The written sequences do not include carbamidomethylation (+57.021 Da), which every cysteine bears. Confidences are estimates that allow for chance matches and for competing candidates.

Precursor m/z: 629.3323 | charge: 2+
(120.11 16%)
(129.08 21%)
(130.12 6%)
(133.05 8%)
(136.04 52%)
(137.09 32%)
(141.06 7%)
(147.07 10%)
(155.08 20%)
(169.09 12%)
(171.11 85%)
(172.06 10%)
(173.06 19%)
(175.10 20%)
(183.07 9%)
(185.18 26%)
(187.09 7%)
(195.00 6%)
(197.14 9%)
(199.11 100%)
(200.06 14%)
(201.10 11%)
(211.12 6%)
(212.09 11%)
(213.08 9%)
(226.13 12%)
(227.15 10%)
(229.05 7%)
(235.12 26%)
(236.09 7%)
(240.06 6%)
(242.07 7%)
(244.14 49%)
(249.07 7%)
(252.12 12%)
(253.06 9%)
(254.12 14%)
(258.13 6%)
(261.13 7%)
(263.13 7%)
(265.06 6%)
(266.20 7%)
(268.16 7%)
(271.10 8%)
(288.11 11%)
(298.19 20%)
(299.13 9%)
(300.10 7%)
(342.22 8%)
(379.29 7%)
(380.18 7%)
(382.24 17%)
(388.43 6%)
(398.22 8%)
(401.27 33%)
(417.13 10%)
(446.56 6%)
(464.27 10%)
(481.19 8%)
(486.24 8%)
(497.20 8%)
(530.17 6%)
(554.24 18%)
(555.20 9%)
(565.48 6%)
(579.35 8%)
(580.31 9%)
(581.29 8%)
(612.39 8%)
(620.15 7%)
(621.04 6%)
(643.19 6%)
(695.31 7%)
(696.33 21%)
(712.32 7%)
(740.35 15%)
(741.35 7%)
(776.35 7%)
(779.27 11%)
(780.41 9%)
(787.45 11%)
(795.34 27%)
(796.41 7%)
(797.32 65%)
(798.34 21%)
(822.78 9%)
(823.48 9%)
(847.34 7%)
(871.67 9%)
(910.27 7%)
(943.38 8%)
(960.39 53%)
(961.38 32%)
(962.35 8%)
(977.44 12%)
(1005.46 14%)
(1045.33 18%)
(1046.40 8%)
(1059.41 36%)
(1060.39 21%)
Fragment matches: immonium Y 136.04, y1 155.08, a2 171.11, b2 199.11, y2 268.16, b3 298.19, y6²⁺ 342.22, y3 382.24, y4 497.20, y10²⁺ 530.17, y5 554.24, y7 740.35, y7 isotope 741.35, y8 797.32, y8 isotope 798.34, y9-NH3 943.38, y9 960.39, y9 isotope 961.38, y10 1059.41, y10 isotope 1060.39
Likeliest peptide: VVVYGGEGDNLK(+8)
Probability: 99%
PTMs: a heavy SILAC label on K12; Molecular formula: C49[13C]6H88N12[15N]2O19; Monoisotopic mass: 1256.6492 Da; Mass error: +0.7 ppm; Matched intensity: 40%; Protein: E3 ubiquitin-protein ligase HECTD3 (HECTD3, Q5T447); Location: 310-321; Protein's organism: Homo sapiens; Measured neutral mass: 1256.650 Da; Residues whose order the peaks leave open: none

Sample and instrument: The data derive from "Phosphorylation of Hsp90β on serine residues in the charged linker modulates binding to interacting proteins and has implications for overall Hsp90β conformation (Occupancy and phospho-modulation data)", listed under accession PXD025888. The sample analysed here came from Homo sapiens. Measurements were performed with Orbitrap Fusion as the instrument. Low-resolution MS/MS; allow 0.5 m/z on fragment masses.